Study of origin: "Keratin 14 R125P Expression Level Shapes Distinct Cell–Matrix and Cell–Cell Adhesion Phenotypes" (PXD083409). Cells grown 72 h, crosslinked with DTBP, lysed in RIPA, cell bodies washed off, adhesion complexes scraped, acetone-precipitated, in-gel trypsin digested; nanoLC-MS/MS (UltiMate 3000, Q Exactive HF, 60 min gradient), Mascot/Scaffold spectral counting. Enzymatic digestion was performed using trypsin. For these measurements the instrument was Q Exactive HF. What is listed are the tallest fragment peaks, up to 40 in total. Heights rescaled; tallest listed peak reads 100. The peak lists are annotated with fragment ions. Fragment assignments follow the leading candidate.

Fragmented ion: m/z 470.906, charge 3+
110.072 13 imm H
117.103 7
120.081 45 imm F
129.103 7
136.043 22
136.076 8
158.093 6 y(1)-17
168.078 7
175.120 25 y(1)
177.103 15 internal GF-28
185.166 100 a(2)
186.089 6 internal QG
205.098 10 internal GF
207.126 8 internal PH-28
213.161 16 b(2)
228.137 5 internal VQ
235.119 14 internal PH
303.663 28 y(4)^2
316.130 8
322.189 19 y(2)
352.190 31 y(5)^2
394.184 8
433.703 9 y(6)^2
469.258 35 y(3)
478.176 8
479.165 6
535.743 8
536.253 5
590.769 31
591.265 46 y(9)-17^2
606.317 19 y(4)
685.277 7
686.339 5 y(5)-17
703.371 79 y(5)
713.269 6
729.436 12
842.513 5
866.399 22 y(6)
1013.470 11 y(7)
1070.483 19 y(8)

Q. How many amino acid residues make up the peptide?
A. Residue count: 11.

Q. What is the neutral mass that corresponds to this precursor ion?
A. Take the m/z, subtract 1.00728, multiply what remains by 3, and you get 1409.696 Da.

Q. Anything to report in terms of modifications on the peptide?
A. Yes, the peptide is modified: dioxidation on M6.

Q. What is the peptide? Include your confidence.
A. LVQGFM[+31.9898]PHFFR (0.90)

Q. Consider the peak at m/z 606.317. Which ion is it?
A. m/z: 606.317 | Ion: y(4) | Description: the last 4 residues (HFFR), charge 1+

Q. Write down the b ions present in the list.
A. b2.